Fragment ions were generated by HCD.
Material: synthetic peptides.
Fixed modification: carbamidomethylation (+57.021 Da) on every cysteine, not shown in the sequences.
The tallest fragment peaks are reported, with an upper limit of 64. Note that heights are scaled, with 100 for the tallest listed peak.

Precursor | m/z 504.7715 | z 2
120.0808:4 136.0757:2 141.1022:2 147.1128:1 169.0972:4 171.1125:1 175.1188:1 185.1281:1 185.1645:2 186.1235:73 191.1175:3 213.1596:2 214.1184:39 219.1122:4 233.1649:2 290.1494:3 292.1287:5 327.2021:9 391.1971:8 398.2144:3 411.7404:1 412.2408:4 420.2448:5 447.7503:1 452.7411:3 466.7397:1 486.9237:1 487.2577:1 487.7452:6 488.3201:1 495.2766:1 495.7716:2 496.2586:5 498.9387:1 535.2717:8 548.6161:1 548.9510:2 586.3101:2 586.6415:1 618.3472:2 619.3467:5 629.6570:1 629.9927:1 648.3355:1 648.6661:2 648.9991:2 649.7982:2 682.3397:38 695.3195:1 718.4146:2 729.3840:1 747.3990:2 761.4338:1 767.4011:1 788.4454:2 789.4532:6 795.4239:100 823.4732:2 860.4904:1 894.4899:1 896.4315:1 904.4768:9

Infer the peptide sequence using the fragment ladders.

A precursor at m/z 504.7715 with charge 2+ means a neutral mass of 1007.528 Da.

Stepping through the y ions from the C-terminus, beginning from water plus a proton (19.018):
y1 147.1128: +128.0950 = K
y? 420.2448: +273.1320 = a gap, perhaps C(+57.02) + L/I
y? 535.2717: +115.0269 = D
y? 682.3397: +147.0680 = F
y? 795.4239: +113.0842 = L/I
y? 894.4899: +99.0660 = V
Interval from the last y ion to the full peptide (MH+): 114.05 = N

Take a proton (1.007) as the start and read the b series from the N-terminus:
b2 214.1184: +213.1111 = a gap, perhaps G + R, or N + V
b3 327.2021: +113.0837 = L/I

Sequence with mass gaps: NVLFD(273.1320 Da)K. I and L are not distinguished.

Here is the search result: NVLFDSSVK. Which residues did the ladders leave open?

273.1320 = SSV (calculated 273.132)
Total: 1007.529 Da calculated, 1007.528 Da from the precursor.

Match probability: 99%
Peak annotations:
mz,ion
120.0808,imm. F
147.1128,y1
185.1645,internal VL-CO
186.1235,a2
213.1596,internal VL
214.1184,b2
327.2021,b3
398.2144,y7 2+
420.2448,y4
447.7503,y8 2+
496.2586,prec-NH3 2+
535.2717,y5
682.3397,y6
795.4239,y7
894.4899,y8